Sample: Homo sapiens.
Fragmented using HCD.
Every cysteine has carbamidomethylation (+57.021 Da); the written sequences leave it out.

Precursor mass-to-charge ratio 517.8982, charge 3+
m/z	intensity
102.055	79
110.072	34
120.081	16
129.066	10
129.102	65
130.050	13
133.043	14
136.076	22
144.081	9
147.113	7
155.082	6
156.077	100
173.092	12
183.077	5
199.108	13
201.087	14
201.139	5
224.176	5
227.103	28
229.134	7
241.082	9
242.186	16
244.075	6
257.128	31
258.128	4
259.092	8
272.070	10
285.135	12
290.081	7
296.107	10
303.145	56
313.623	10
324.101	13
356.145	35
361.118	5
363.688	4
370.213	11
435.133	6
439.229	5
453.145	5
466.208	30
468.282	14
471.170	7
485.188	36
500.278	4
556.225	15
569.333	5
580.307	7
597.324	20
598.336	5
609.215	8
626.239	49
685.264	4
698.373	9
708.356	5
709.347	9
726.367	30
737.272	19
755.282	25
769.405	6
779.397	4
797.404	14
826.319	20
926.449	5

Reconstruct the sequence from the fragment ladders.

The precursor ion at m/z 517.8982 carries charge 3+, so its neutral mass is 1550.673 Da.

y series, C-terminal end first, starting from the mass of water plus a proton (19.018):
y1 156.077: +137.059 = H
y2 303.145: +147.068 = F
y3 466.208: +163.063 = Y
y4 626.239: +160.031 = C(+57.02)
y5 755.282: +129.043 = E
y6 826.319: +71.037 = A
Step from the last y ion to MH+: 725.36 = a gap that this step does not resolve

b ladder from the N-terminus, baseline proton = 1.007:
b2 242.186: +241.179 = possibly K + L/I (order not shown)
b4 468.282: +226.096 = possibly E + P (order not shown)
b5 597.324: +129.042 = E
b6 726.367: +129.043 = E
b7 797.404: +71.037 = A
b8 926.449: +129.045 = E

Combined: [241.179 Da][226.096 Da]EEAECYFH. These steps give only the mass of each gap.

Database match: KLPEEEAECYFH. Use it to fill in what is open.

- KL: calculated 241.179, observed 241.179
- PE: calculated 226.095, observed 226.096
Whole peptide: calculated 1550.671 Da, measured 1550.673.

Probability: 99%
Peaks accounted for: 156.08 (y1) | 303.15 (y2) | 466.21 (y3) | 626.24 (y4) | 313.62 (y4^2) | 755.28 (y5) | 826.32 (y6) | 242.19 (b2) | 468.28 (b4) | 597.32 (b5) | 726.37 (b6) | 363.69 (b6^2) | 797.40 (b7) | 926.45 (b8) | 285.14 (y2-18) | 737.27 (y5-18) | 224.18 (b2-18) | 708.36 (b6-18) | 709.35 (b6-17) | 779.40 (b7-18) | 569.33 (a5) | 698.37 (a6) | 769.41 (a7) | 173.09 (int. EA-28) | 183.08 (int. EA-18) | 199.11 (int. PE-28) | 201.09 (int. EA) | 227.10 (int. PE) | 241.08 (int. EE-18) | 259.09 (int. EE) | 272.07 (int. EC-18) | 290.08 (int. EC) | 296.11 (int. CY-28) | 324.10 (int. CY) | 356.15 (int. PEE) | 361.12 (int. AEC) | 435.13 (int. ECY-18) | 453.15 (int. ECY) | 471.17 (int. CYF) | 485.19 (int. PEEE) | 556.23 (int. PEEEA) | 685.26 (int. PEEEAE) | 102.06 (Imm-E) | 110.07 (Imm-H) | 120.08 (Imm-F) | 133.04 (Imm-C(cam)) | 136.08 (Imm-Y)